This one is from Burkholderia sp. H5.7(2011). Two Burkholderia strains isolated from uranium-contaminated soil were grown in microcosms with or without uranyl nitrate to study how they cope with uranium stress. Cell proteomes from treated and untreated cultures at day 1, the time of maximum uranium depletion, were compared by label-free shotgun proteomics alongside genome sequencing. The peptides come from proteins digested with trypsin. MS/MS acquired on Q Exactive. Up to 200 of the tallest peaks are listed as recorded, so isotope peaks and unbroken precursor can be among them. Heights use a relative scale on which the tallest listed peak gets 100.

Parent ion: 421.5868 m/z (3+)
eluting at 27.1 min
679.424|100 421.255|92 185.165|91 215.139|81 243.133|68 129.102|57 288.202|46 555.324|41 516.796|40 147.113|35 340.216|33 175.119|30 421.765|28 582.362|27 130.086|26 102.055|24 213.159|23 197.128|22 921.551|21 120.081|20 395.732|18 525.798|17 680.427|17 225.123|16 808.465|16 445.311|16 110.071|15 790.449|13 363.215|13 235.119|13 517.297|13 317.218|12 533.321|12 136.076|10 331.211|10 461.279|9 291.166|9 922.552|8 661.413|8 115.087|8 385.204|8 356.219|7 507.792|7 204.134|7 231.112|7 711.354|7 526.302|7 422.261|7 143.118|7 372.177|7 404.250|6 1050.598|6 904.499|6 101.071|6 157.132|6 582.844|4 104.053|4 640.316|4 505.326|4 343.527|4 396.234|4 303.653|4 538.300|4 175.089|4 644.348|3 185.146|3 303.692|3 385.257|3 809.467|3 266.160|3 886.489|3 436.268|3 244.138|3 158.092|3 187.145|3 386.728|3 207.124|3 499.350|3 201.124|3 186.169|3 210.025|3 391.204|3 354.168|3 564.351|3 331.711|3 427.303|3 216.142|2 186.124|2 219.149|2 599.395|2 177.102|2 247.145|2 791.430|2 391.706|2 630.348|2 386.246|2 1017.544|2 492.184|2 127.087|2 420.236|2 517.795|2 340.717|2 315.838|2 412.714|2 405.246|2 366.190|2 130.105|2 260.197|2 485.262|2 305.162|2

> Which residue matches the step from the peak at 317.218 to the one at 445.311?
That is a gap of 128.093, so it matches lysine (K) (residue mass 128.095).

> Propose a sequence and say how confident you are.
VLELEPHKGIK (0.99)

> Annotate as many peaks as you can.
Imm-E (102.06), Imm-H (110.07), y1-H2O (129.10), y1-NH3 (130.09), y1-H2O iso1 (130.11), y1 (147.11), a2 (185.17), internal-KG (186.12), a2 iso1 (186.17), internal-PH-CO (207.12), b2 (213.16), internal-LE-CO (215.14), internal-LE-CO iso1 (216.14), internal-LE-H2O (225.12), internal-PH (235.12), internal-LE (243.13), internal-LE iso1 (244.14), y2 (260.20), internal-HK (266.16), y3 (317.22), y6^2 (340.22), y6^2 iso1 (340.72), internal-ELE-H2O (354.17), internal-LEL (356.22), internal-PHK (363.22), internal-ELE (372.18), y7-H2O^2 (395.73), y7-H2O^2 iso1 (396.23), internal-PHKG (420.24), y4-H2O (427.30), internal-HKGI (436.27), y4 (445.31), y8^2 (461.28), internal-LELE (485.26), y9-H2O^2 (516.80), y9-H2O^2 iso1 (517.30), y9-H2O^2 iso2 (517.80), y9^2 (525.80), y9^2 iso1 (526.30), internal-PHKGI (533.32), y6 (679.42), y6 iso1 (680.43), y7-H2O (790.45), y7 (808.47), y7 iso1 (809.47), y8 (921.55), y8 iso1 (922.55), y9 (1050.60)

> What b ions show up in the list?
b2.

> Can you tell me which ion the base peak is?
The ion y6 accounts for m/z 679.424: the last 6 residues (PHKGIK), charge 1+.

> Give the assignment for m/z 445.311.
Ion: y4. m/z: 445.311. Corresponds to the last 4 residues (KGIK), charge 1+.